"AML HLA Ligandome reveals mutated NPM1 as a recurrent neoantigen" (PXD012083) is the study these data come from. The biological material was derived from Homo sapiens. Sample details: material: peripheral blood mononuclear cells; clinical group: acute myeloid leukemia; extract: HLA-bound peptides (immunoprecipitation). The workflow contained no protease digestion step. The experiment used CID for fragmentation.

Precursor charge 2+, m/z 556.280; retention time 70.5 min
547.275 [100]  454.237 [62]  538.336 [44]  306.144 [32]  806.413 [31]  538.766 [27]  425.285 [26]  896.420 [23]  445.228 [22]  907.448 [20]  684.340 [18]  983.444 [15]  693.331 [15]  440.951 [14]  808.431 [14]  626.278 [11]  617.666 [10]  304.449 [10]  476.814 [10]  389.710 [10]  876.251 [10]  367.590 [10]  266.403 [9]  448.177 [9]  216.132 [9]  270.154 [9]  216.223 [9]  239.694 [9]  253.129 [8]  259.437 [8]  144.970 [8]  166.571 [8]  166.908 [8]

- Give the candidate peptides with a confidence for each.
  KSPDGAHLTW
Probability: 99%
Other candidates: none close

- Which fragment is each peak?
  306.144 = y2+; 684.340 = y6+; 896.420 = y8+; 983.444 = y9+; 216.132 = b2+; 693.331 = b7+; 806.413 = b8+; 907.448 = b9+; 454.237 = b9++; 445.228 = b9-H2O++; 547.275 = prec-H2O++

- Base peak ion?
  Identity of m/z 547.275: prec-H2O++ - the whole peptide after loss of water.